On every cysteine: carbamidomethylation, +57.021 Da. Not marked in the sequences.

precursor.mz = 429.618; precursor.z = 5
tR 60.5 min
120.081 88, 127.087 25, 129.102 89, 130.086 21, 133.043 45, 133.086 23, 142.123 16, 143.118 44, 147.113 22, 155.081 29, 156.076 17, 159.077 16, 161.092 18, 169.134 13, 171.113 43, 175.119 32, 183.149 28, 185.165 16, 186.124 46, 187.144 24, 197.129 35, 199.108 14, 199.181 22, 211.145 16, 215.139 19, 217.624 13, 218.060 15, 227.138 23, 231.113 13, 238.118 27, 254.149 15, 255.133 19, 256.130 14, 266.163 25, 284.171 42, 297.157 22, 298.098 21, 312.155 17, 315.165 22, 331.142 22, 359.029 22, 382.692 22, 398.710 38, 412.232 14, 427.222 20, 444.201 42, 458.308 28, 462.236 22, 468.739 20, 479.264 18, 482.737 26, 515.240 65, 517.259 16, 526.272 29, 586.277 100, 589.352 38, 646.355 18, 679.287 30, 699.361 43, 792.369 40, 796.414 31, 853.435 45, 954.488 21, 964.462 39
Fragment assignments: {"y1 +K": 147.113, "y2 +H": 284.171, "y3 +C": 444.201, "y4 +A": 515.240, "y5 +A": 586.277, "y6 +L": 699.361, "y7 +P": 796.414, "y7²⁺": 398.710, "y8 +G": 853.435, "y8²⁺": 427.222, "y9 +T": 954.488, "y10²⁺ +P": 526.272, "b2 +GK": 186.124, "b3 +E": 315.165, "b4 +F": 462.236, "b6 +CG": 679.287, "b7 +L": 792.369, "y1-H2O": 129.102, "y1-NH3": 130.086, "y2-H2O": 266.163, "y9-H2O²⁺": 468.739, "b3-H2O": 297.157, "b6-H2O²⁺": 331.142, "internal-GP-CO": 127.087, "internal-GL-CO": 143.118, "internal-GP": 155.081, "internal-TG": 159.077, "internal-GL": 171.113, "internal-PL-CO": 183.149, "internal-IT-CO": 187.144, "internal-IT-H2O": 197.129, "internal-PT": 199.108, "internal-PL": 211.145, "internal-IT": 215.139, "internal-CG": 218.060, "internal-PTG-H2O": 238.118, "internal-PTG": 256.130, "internal-CH": 298.098, "imm. F": 120.081, "imm. C(cam)": 133.043}
Best hit: GKEFCGLITSPTGPLAACHK
P(correct): 99%
Modifications: only the fixed ones
Intensity explained: 73%
From protein: Mucin-2 (Fcgbpl1, E9PVG8)
Taxon: Mus musculus
Neutral mass: 2143.054 Da

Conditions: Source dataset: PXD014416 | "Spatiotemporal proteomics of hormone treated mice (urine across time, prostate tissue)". The specimen is from Mus musculus. Recorded for this sample: material: prostate; treatment: untreated; time: 8 weeks. Digestion protease: trypsin. Precursors were fragmented using HCD; instrument: Q Exactive.